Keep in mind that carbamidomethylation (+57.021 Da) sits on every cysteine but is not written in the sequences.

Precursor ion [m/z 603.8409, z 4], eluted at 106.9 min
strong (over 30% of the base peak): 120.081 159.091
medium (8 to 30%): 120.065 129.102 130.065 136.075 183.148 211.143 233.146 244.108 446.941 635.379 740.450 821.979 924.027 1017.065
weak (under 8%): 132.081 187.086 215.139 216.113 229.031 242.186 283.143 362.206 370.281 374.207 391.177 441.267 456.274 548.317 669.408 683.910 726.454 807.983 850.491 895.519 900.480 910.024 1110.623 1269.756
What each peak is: y1 (120.065); imm. F (120.081); imm. Y (136.075); imm. W (159.091); int. LP-28 (183.148); int. LP (211.143); y2-18 (215.139); int. GW-28 (216.113); b2 (242.186); int. GW (244.108); y3-18 (362.206); b3 (370.281); int. PLY (374.207); int. FGW (391.177); b12^3 (456.274); b14^3 (548.317); b11^2 (635.379); b12^2 (683.910); b13^2 (740.450); b14^2 (821.979); b15^2 (895.519); b16^2 (924.027); b17^2 (1017.065); b11 (1269.756)
Proposed peptide: KLKPGLEKDFLPLYFGWFLT
Assignment confidence: confident, 99%
PTMs: none
Formula: C122H178N24O27
Precursor error: +2.1 ppm
Matched intensity: 76%
Cleavages seen: 10 of 19
Protein match: 2',3'-cyclic-nucleotide 3'-phosphodiesterase (CNP, P09543)
Location: 176-195
Species: Homo sapiens
Observed mass: 2411.334 Da
Order not shown by the fragments: K1-L2, P4-L11, F18-L19

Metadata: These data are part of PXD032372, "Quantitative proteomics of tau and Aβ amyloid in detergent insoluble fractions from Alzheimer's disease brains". The sample comes from Homo sapiens. Sample details: material: frontal cortex; clinical group: Alzheimer's disease. Digestion was done with Lys-N. Instrument: Orbitrap Eclipse, HCD.